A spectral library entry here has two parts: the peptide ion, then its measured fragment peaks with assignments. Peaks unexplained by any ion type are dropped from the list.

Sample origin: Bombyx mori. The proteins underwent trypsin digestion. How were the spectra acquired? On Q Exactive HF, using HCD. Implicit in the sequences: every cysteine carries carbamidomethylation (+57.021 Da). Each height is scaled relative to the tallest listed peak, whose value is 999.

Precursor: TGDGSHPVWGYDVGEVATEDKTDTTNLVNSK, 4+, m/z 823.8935
mz 136.076 abund 999 [imm(Y)],
mz 961.475 abund 917 [y18^2],
mz 818.909 abund 733 [y15^2],
mz 636.770 abund 490 [b12^2],
mz 129.103 abund 388 [y1-H2O],
mz 783.390 abund 380 [y14^2],
mz 348.189 abund 360 [y3],
mz 868.445 abund 356 [y16^2],
mz 1272.530 abund 296 [b12],
mz 751.340 abund 278 [b8],
mz 686.304 abund 269 [b13^2],
mz 819.637 abund 269 [p-NH3^4],
mz 779.336 abund 265 [b15^2],
mz 159.077 abund 235 [b2],
mz 159.092 abund 219 [imm(W)],
mz 994.440 abund 211 [b10],
mz 447.258 abund 208 [y4],
mz 234.146 abund 178 [y2],
mz 932.965 abund 174 [y17^2],
mz 937.420 abund 172 [b9],
mz 286.141 abund 171 [int(VGE)],
mz 555.218 abund 168 [b6],
mz 828.871 abund 164 [b16^2],
mz 147.113 abund 160 [y1],
mz 1068.523 abund 155 [y20^2],
mz 1092.559 abund 153 [y10],
mz 187.072 abund 151 [int(GE)],
mz 131.082 abund 148 [a2],
mz 1011.011 abund 128 [y19^2]
Match confidence: 0.99

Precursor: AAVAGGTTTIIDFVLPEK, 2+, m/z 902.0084
mz 373.209 abund 999 [y3],
mz 242.151 abund 669 [b3],
mz 120.081 abund 568 [imm(F)],
mz 1490.816 abund 543 [y14],
mz 129.103 abund 419 [y1-H2O],
mz 486.294 abund 401 [y4],
mz 960.545 abund 376 [y8],
mz 1275.726 abund 346 [y11],
mz 1174.677 abund 308 [y10],
mz 893.000 abund 298 [p-H2O^2],
mz 1561.853 abund 262 [y15],
mz 1433.796 abund 253 [y13],
mz 143.082 abund 249 [b2],
mz 1073.632 abund 238 [y9],
mz 147.113 abund 234 [y1],
mz 847.461 abund 224 [y7],
mz 313.188 abund 212 [b4],
mz 143.118 abund 196 [int(AV-CO)],
mz 1376.774 abund 173 [y12],
mz 227.104 abund 162 [int(PE)],
mz 171.113 abund 152 [int(AV)],
mz 781.431 abund 141 [y15^2],
mz 732.432 abund 138 [y6],
mz 130.087 abund 134 [y1-NH3],
mz 1430.794 abund 122 [b15],
mz 186.088 abund 100 [int(AGG)],
mz 199.109 abund 98 [int(PE-CO)],
mz 830.965 abund 96 [y16^2]
Match confidence: 0.99